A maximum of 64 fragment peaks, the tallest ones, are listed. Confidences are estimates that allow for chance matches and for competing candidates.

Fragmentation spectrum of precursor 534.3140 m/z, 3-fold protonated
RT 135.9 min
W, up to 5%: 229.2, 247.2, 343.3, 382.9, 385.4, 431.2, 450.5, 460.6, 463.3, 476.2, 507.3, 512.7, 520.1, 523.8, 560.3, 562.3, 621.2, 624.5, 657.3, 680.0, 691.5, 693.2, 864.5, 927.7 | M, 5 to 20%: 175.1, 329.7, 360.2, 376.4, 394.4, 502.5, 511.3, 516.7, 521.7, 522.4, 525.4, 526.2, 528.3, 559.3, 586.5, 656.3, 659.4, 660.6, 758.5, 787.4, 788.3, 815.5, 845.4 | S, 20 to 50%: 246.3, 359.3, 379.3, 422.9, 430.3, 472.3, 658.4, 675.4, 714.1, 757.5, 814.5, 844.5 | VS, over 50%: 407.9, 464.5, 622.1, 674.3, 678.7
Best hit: [TMT6plex]-LPAFVGIDEAIAR (confident)
Theoretical neutral mass: 1599.9187 Da; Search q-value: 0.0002
Peak assignments: 175.1 = y1; 246.3 = y2; 343.3 = b1; 359.3 = y3; 360.2 = y3 iso1; 379.3 = b5^2+; 394.4 = y7^2+; 407.9 = b6^2+; 422.9 = y8^2+; 430.3 = y4; 431.2 = y4 iso1; 464.5 = b7^2+; 472.3 = y9^2+; 511.3 = b3; 559.3 = y5; 560.3 = y5 iso1; 586.5 = b9^2+; 622.1 = b10^2+; 656.3 = y6-H2O; 658.4 = b4; 659.4 = b4 iso1; 674.3 = y6; 675.4 = y6 iso1; 678.7 = b11^2+; 714.1 = b12^2+; 757.5 = b5; 758.5 = b5 iso1; 787.4 = y7; 788.3 = y7 iso1; 814.5 = b6; 815.5 = b6 iso1; 844.5 = y8; 845.4 = y8 iso1; 927.7 = b7

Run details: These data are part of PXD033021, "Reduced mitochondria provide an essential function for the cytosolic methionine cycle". Sample from Paratrimastix pyriformis. Digestion was done with trypsin. Spectra from Orbitrap Fusion, fragmentation method CID. Low-resolution MS/MS; allow 0.5 m/z on fragment masses.